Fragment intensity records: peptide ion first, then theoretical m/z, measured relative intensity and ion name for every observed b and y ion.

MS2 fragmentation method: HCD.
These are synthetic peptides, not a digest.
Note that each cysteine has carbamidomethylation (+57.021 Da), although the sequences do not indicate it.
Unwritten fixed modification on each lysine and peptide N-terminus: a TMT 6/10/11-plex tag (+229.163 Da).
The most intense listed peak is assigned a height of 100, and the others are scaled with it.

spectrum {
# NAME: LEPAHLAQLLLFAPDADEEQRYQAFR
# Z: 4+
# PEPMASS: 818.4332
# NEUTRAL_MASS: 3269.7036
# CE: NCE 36
peak  mass/charge  I(rel)  label
1  175.119  11  y1
2  322.187  2  y2
3  343.254  3  b1
4  389.226  98  b5(2+)
5  393.224  2  y3
6  445.768  44  b6(2+)
7  472.297  12  b2
8  481.287  54  b7(2+)
9  484.757  8  y7(2+)
10  521.283  3  y4
11  545.316  100  b8(2+)
12  549.278  4  y8(2+)
13  569.350  2  b3
14  601.858  57  b9(2+)
15  613.799  29  y9(2+)
16  640.387  59  b4
17  658.400  20  b10(2+)
18  671.313  3  y10(2+)
19  684.346  5  y5
20  706.831  46  y11(2+)
21  714.942  6  b11(2+)
22  764.345  3  y12(2+)
23  777.446  19  b5
24  812.871  34  y13(2+)
25  848.390  30  y14(2+)
26  890.530  5  b6
27  921.924  64  y15(2+)
28  961.567  6  b7
29  968.506  3  y7
30  978.466  57  y16(2+)
31  1035.008  52  y17(2+)
32  1089.625  2  b8
33  1091.550  22  y18(2+)
34  1097.549  2  y8
35  1155.579  15  y19(2+)
36  1191.098  23  y20(2+)
37  1226.591  4  y9
38  1247.640  5  y21(2+)
39  1412.655  2  y11
40  1624.735  2  y13
}

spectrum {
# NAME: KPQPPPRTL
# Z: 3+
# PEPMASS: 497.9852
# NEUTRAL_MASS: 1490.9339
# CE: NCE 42
peak  mass/charge  I(rel)  label
1  132.102  5  y1
2  233.150  6  y2
3  292.182  4  y5(2+)
4  294.218  47  b1(2+)
5  340.708  5  y6(2+)
6  342.744  6  b2(2+)
7  406.773  100  b3(2+)
8  455.300  10  b4(2+)
9  486.303  10  y4
10  552.352  3  b6(2+)
11  583.356  23  y5
12  587.428  14  b1
13  680.409  59  y6
14  808.468  2  y7
15  812.539  6  b3
16  905.520  49  y8
}

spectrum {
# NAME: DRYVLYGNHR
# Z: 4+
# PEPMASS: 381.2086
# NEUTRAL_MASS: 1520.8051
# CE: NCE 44
peak  mass/charge  I(rel)  label
1  156.593  10  y2(2+)
2  175.119  47  y1
3  251.153  100  b2(2+)
4  312.178  10  y2
5  332.684  28  b3(2+)
6  345.197  18  b1
7  382.219  18  b4(2+)
8  426.221  4  y3
9  438.761  6  b5(2+)
10  483.242  12  y4
11  501.298  4  b2
12  646.306  2  y5
13  664.362  2  b3
14  763.430  3  b4
}

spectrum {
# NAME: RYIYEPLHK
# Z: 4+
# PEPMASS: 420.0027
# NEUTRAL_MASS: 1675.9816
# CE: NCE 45
peak  mass/charge  I(rel)  label
1  193.639  25  b1(2+)
2  257.171  21  y2(2+)
3  275.171  21  b2(2+)
4  331.713  35  b3(2+)
5  376.276  100  y1
6  386.271  16  b1
7  413.245  26  b4(2+)
8  477.766  38  b5(2+)
9  513.335  28  y2
10  526.292  15  b6(2+)
11  549.335  6  b2
12  662.419  10  b3
13  825.482  9  b4
14  954.525  8  b5
}

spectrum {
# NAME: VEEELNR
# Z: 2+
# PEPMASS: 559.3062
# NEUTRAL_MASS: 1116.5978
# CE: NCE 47
peak  mass/charge  I(rel)  label
1  175.119  100  y1
2  289.162  11  y2
3  329.239  42  b1
4  402.246  30  y3
5  458.281  54  b2
6  531.289  16  y4
7  587.324  67  b3
8  660.331  14  y5
9  716.366  54  b4
10  789.374  8  y6
11  829.450  4  b5
}

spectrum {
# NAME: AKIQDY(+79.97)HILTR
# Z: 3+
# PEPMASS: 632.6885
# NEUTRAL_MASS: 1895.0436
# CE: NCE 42
peak  mass/charge  I(rel)  label
1  175.119  72  y1
2  276.167  30  y2
3  301.207  19  b1
4  320.200  4  y5(2+)
5  329.736  30  b2(2+)
6  386.278  14  b3(2+)
7  389.251  31  y3
8  441.715  1  y6(2+)
9  450.308  14  b4(2+)
10  502.335  24  y4
11  507.821  100  b5(2+)
12  619.800  6  y9(2+)
13  629.336  28  b6(2+)
14  639.394  10  y5
15  658.465  5  b2
16  697.865  31  b7(2+)
17  754.407  3  b8(2+)
18  771.549  2  b3
19  798.429  3  y10(2+)
20  861.473  8  b10(2+)
21  882.423  21  y6
22  997.450  6  y7
23  1014.635  8  b5
24  1238.593  4  y9
}

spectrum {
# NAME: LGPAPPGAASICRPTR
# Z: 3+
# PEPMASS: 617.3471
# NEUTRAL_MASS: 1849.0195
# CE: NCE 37
peak  mass/charge  I(rel)  label
1  175.119  17  y1
2  265.164  2  y4(2+)
3  343.254  24  b1
4  345.179  1  y5(2+)
5  373.219  14  y3
6  400.276  32  b2
7  401.721  2  y6(2+)
8  445.237  2  y7(2+)
9  480.756  2  y8(2+)
10  497.328  4  b3
11  516.274  2  y9(2+)
12  529.320  1  y4
13  568.366  100  b4
14  593.311  13  y11(2+)
15  641.838  55  y12(2+)
16  665.418  2  b5
17  677.356  4  y13(2+)
18  689.351  3  y5
19  725.883  19  y14(2+)
20  739.411  6  b13(2+)
21  754.394  51  y15(2+)
22  802.435  3  y6
23  819.493  5  b7
24  838.461  11  b15(2+)
25  889.467  3  y7
26  890.530  4  b8
27  960.504  2  y8
28  961.567  2  b9
29  1031.542  2  y9
30  1048.599  2  b10
31  1088.563  3  y10
32  1185.616  7  y11
33  1282.668  5  y12
}

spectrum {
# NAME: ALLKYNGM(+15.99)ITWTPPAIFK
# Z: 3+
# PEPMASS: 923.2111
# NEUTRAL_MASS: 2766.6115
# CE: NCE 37
peak  mass/charge  I(rel)  label
1  301.207  9  b1
2  376.276  26  y1
3  402.763  10  y5(2+)
4  414.291  9  b2
5  442.820  6  b4(2+)
6  451.289  40  y6(2+)
7  523.344  36  y2
8  524.352  9  b5(2+)
9  527.375  6  b3
10  581.373  10  b6(2+)
11  609.884  16  b7(2+)
12  636.428  18  y3
13  683.402  21  b8(2+)
14  707.465  16  y4
15  739.944  11  b9(2+)
16  790.468  16  b10(2+)
17  804.518  39  y5
18  883.507  5  b11(2+)
19  884.633  7  b4
20  901.571  100  y6
21  934.031  5  b12(2+)
22  1002.619  15  y7
23  1047.697  4  b5
24  1161.740  4  b6
25  1188.698  5  y8
26  1218.761  4  b7
27  1289.745  4  y9
28  1365.797  2  b8
29  1402.830  1  y10
30  1579.928  1  b10
}

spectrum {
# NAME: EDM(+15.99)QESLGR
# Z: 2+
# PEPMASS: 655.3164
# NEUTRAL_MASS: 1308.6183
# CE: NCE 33
peak  mass/charge  I(rel)  label
1  175.119  36  y1
2  232.140  10  y2
3  345.224  5  y3
4  359.213  30  b1
5  432.257  43  y4
6  474.240  100  b2
7  561.299  7  y5
8  621.275  9  b3
9  689.358  11  y6
10  749.334  5  b4
11  836.393  30  y7
12  878.376  24  b5
13  951.420  9  y8
14  965.408  12  b6
15  1078.492  10  b7
16  1135.514  6  b8
}

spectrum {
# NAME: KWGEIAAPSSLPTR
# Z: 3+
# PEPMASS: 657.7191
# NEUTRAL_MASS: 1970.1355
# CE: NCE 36
peak  mass/charge  I(rel)  label
1  175.119  57  y1
2  276.167  3  y2
3  294.218  10  b1(2+)
4  373.219  27  y3
5  379.214  16  y7(2+)
6  387.257  6  b2(2+)
7  414.732  2  y8(2+)
8  415.768  14  b3(2+)
9  480.289  100  b4(2+)
10  486.303  11  y4
11  536.831  66  b5(2+)
12  572.350  92  b6(2+)
13  573.336  26  y5
14  587.428  5  b1
15  607.869  77  b7(2+)
16  660.367  22  y6
17  699.911  10  b9(2+)
18  743.427  17  b10(2+)
19  757.420  85  y7
20  799.969  8  b11(2+)
21  828.457  31  y8
22  899.019  8  b13(2+)
23  899.495  44  y9
24  959.571  11  b4
25  1012.579  16  y10
26  1072.656  4  b5
27  1141.621  10  y11
28  1143.693  6  b6
29  1198.643  15  y12
30  1214.730  6  b7
31  1384.722  4  y13
}

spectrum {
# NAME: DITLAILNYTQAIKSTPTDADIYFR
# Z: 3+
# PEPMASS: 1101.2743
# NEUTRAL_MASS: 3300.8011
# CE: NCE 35
peak  mass/charge  I(rel)  label
1  175.119  24  y1
2  322.187  8  y2
3  345.197  56  b1
4  458.281  28  b2
5  485.251  8  y3
6  559.329  40  b3
7  598.335  84  y4
8  672.413  44  b4
9  743.450  100  b5
10  784.399  80  y6
11  821.936  20  y12(2+)
12  856.534  76  b6
13  878.478  12  y13(2+)
14  913.996  16  y14(2+)
15  969.618  32  b7
16  978.025  12  y15(2+)
17  1009.109  24  b14(2+)
18  1028.549  16  y16(2+)
19  1052.625  12  b15(2+)
20  1083.661  24  b8
21  1097.526  44  y9
22  1103.148  12  b16(2+)
23  1110.081  8  y17(2+)
24  1167.102  12  y18(2+)
25  1198.574  16  y10
26  1223.644  16  y19(2+)
27  1246.724  12  b9
28  1259.712  16  b19(2+)
29  1280.186  8  y20(2+)
30  1285.606  36  y11
31  1315.705  16  y21(2+)
32  1347.772  8  b10
33  1352.744  20  b21(2+)
34  1422.771  4  y23(2+)
35  1475.831  4  b11
36  1546.868  4  b12
37  1642.864  16  y12
38  1755.948  4  y13
}

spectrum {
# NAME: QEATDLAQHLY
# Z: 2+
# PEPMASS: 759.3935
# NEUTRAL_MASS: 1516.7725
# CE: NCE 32
peak  mass/charge  I(rel)  label
1  295.165  3  y2
2  358.229  5  b1
3  432.224  15  y3
4  487.271  8  b2
5  558.308  8  b3
6  560.283  1  y4
7  612.315  30  b9(2+)
8  631.320  1  y5
9  659.356  7  b4
10  668.857  10  b10(2+)
11  744.404  2  y6
12  774.383  76  b5
13  887.467  38  b6
14  958.504  64  b7
15  1086.563  100  b8
}

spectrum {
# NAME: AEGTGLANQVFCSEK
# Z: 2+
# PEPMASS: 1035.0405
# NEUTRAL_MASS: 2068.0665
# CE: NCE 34
peak  mass/charge  I(rel)  label
1  301.207  59  b1
2  376.276  100  y1
3  430.250  82  b2
4  487.271  24  b3
5  505.318  29  y2
6  588.319  35  b4
7  592.350  53  y3
8  645.341  47  b5
9  752.381  53  y4
10  758.425  65  b6
11  829.462  41  b7
12  899.449  71  y5
13  943.505  29  b8
14  998.518  24  y6
15  1071.563  29  b9
16  1126.576  12  y7
17  1170.632  24  b10
18  1240.619  18  y8
19  1311.656  12  y9
20  1317.700  12  b11
}